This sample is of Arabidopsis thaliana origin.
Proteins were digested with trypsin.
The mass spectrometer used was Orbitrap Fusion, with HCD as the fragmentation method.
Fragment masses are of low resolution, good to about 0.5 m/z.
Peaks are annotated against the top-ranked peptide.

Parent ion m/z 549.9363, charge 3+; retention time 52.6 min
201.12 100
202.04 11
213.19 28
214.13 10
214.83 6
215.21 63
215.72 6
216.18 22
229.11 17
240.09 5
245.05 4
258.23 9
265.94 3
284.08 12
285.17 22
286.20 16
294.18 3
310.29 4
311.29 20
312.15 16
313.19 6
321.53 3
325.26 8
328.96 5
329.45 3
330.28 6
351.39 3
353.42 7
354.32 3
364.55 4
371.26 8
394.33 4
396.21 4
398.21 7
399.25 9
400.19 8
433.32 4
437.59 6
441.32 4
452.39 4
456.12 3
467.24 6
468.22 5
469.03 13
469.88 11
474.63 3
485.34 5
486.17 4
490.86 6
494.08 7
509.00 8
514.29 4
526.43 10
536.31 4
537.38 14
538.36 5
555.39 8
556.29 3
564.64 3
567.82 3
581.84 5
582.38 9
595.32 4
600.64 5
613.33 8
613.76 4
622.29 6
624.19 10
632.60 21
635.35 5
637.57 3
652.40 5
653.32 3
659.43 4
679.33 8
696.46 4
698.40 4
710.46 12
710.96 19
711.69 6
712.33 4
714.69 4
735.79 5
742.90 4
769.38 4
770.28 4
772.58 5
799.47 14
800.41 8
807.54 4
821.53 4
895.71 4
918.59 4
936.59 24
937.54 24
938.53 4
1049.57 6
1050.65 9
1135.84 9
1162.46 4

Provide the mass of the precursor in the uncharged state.
Result 1646.787 Da; calc: (m/z − 1.00728) × 3.

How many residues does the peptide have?
Peptide length = 15 residues.

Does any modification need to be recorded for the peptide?
Modifications to report: none.

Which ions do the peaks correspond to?
y2 +HE = 285.17, y4 +ND = 514.29, y7 +GDL = 799.47, y8 +H = 936.59, y8++ = 469.03, y9 +L = 1049.57, y10 +I = 1162.46, y10++ = 581.84, y11++ +T = 632.60, y13++ +GV = 710.46, b2 +DL = 229.11, b7 = 712.33, a2 = 201.12, a3 = 258.23, y7 iso1 = 800.41

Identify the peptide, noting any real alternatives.
DLGVTILHGDLNDHE
Estimated confidence: secure, 99%
Not ruled out: -

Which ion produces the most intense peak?
That peak, m/z 201.12, is a2: the first 2 residues (DL), charge 1+, minus CO.

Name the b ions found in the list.
b2 and b7.